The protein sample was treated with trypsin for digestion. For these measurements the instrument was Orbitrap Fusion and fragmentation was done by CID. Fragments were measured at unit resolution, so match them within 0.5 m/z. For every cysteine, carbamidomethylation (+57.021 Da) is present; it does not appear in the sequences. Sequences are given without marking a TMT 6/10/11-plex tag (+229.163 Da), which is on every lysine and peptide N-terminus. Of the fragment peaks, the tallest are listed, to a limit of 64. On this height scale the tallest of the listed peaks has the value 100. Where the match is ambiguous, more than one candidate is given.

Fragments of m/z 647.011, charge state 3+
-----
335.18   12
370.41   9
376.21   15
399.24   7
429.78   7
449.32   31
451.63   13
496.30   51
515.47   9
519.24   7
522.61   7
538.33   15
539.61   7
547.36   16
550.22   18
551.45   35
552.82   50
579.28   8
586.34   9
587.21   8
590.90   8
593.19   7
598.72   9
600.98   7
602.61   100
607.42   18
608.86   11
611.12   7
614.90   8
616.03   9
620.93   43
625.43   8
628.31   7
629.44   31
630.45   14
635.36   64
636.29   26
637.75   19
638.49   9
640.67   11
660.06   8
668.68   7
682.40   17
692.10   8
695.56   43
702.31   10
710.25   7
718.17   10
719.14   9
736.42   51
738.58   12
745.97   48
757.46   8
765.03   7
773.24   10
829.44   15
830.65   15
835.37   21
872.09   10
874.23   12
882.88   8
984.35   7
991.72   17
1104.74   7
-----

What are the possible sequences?
ALELTYALVDATNCR (0.99)

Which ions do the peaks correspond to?
335.18 (y2) | 449.32 (y3) | 496.30 (b7^2) | 515.47 (a3) | 550.22 (y4) | 552.82 (b8^2) | 602.61 (b9^2) | 638.49 (b4-H2O) | 660.06 (b10^2) | 695.56 (b11^2) | 736.42 (y6) | 745.97 (b12^2) | 757.46 (b5) | 835.37 (y7) | 874.23 (b14-H2O^2) | 991.72 (b7) | 1104.74 (b8)

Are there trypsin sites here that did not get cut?
There are none.

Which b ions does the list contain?
b5, b7, b8, b9, b10, b11 and b12.